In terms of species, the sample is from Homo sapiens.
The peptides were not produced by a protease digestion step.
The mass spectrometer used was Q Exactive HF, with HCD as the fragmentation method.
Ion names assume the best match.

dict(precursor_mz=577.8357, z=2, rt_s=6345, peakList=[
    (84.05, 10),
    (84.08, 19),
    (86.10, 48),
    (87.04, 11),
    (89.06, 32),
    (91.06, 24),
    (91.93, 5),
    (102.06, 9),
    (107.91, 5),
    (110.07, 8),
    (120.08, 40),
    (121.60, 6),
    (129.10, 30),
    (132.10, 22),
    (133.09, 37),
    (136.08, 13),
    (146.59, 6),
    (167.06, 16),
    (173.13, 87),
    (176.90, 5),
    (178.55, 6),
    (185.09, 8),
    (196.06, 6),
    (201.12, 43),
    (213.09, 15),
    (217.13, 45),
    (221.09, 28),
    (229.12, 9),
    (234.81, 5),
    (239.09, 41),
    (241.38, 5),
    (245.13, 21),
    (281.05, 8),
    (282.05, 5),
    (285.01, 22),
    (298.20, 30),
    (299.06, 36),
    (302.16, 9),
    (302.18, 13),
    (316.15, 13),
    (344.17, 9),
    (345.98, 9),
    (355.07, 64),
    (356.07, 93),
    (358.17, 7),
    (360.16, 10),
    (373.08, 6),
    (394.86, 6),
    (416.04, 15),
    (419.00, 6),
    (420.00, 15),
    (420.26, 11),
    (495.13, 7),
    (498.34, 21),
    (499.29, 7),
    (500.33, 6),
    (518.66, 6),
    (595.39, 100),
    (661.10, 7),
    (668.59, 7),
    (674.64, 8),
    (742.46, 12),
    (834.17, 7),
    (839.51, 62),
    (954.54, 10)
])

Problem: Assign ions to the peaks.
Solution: 132.10 y(1), 498.34 y(4), 595.39 y(5), 298.20 y(5)++, 742.46 y(6), 839.51 y(7), 420.26 y(7)++, 954.54 y(8), 201.12 b(2), 316.15 b(3), 173.13 a(2), 360.16 internal DPF, 86.10 L/I immonium, 120.08 F immonium

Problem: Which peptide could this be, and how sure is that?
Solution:
1. SLDPFPPRIL	0.99

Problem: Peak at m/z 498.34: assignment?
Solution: The ion observed at m/z 498.34 is y(4). It represents the last 4 residues (PRIL), charge 1+.

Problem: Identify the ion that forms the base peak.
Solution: m/z 595.39 corresponds to y(5), i.e. the last 5 residues (PPRIL), charge 1+.